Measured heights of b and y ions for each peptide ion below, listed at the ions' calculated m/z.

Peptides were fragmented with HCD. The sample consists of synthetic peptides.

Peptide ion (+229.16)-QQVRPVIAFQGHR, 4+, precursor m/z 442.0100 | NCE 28
120.08 340 imm(F)
156.59 20 y2++
175.12 80 y1
185.10 20 y3++
249.13 30 y4++
312.18 30 y2
322.67 60 y5++
358.19 20 y6++
369.20 380 y3
371.23 30 b4++
469.29 370 b6++
497.26 250 y4
525.83 450 b7++
561.35 999 b8++
634.89 250 b9++
644.33 80 y5
698.92 10 b10++
715.36 30 y6
727.43 10 b11++

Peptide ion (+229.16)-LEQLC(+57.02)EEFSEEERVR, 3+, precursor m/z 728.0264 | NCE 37
175.12 589 y1
215.65 330 y3++
274.19 140 y2
280.17 310 y4++
343.25 270 b1
344.69 180 y5++
409.21 50 y6++
430.29 90 y3
452.73 110 y7++
472.30 450 b2
526.26 350 y8++
559.33 130 y4
590.78 230 y9++
600.36 999 b3
655.30 60 y10++
688.37 120 y5
713.44 739 b4
735.32 110 y11++
791.86 80 y12++
817.42 80 y6
855.89 140 y13++
873.47 290 b5
904.45 180 y7
920.41 180 y14++
954.95 240 b13++
1002.51 310 b6
1004.48 190 b14++
1051.52 130 y8
1131.56 320 b7
1180.56 60 y9
1278.62 40 b8
1309.60 40 y10
1365.66 20 b9
1469.63 30 y11
1494.70 20 b10
1582.72 20 y12
1623.74 20 b11
1752.78 30 b12

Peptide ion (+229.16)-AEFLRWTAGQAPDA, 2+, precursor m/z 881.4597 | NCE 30
205.08 40 y2
301.21 160 b1
302.13 969 y3
373.17 250 y4
430.25 180 b2
567.32 40 b7++
577.32 70 b3
602.84 30 b8++
629.29 20 y7
631.35 20 b9++
690.40 70 b4
695.38 689 b10++
730.90 799 b11++
779.42 110 b12++
836.94 999 b13++
1133.63 30 b7
1204.67 30 b8
1261.69 30 b9
1332.67 60 y12
1389.75 80 b10
1460.78 120 b11

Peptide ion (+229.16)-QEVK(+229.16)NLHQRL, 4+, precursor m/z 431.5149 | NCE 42
132.10 80 y1
277.16 210 y4++
288.20 150 y2
358.23 699 b1
416.26 549 y3
472.30 789 b4++
487.27 999 b2
529.32 569 b5++
553.32 559 y4
569.36 40 y7++
585.87 50 b6++
586.34 170 b3
666.40 80 y5
780.45 80 y6

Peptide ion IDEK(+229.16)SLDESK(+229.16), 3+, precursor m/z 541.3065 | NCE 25
229.12 130 b2
354.19 20 y4++
358.16 30 b3
358.21 100 b4++
376.28 160 y1
401.73 100 b5++
410.73 20 y5++
454.25 10 y6++
458.27 150 b6++
463.31 320 y2
515.78 180 b7++
580.31 60 b8++
592.35 300 y3
623.82 30 b9++
632.88 80 y7++
697.40 90 y8++
707.38 999 y4
715.42 80 b4
754.91 110 y9++
802.45 180 b5
820.46 90 y5
907.49 60 y6
915.53 40 b6
1030.56 20 b7

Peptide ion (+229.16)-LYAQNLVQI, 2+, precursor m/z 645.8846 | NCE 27
132.10 20 y1
260.16 509 y2
343.25 20 b1
359.23 90 y3
506.32 60 b2
577.35 110 b3
705.41 200 b4
819.46 829 b5
932.54 769 b6
1031.61 999 b7
1159.67 30 b8

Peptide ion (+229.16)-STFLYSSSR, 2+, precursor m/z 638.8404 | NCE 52
175.12 699 y1
262.15 160 y2
317.20 460 b1
349.18 80 y3
418.25 999 b2
436.22 90 y4
565.32 979 b3
599.28 70 y5
678.40 270 b4
712.36 20 y6
841.47 20 b5
859.43 20 y7

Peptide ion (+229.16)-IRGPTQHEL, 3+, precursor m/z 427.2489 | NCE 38
132.10 140 y1
250.18 60 b2++
278.69 40 b3++
343.25 50 b1
377.74 170 b5++
398.20 30 y3
441.77 999 b6++
499.36 20 b2
510.30 240 b7++
574.82 20 b8++
754.48 40 b5
882.54 170 b6

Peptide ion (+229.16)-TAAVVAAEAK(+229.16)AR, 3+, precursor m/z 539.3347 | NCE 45
175.12 500 y1
246.16 50 y2
331.22 190 b1
337.73 190 y4++
402.26 280 b2
437.77 30 y6++
473.29 999 b3
522.82 100 y8++
572.36 899 b4
603.41 30 y3
607.87 80 y10++
643.39 70 y11++
671.43 310 b5
674.45 120 y4
685.92 40 b10++
742.47 150 b6
803.49 80 y5
813.50 60 b7
874.53 150 y6
942.55 40 b8
945.57 260 y7
1013.58 20 b9
1044.64 210 y8
1143.70 70 y9
1214.74 30 y10
1285.78 30 y11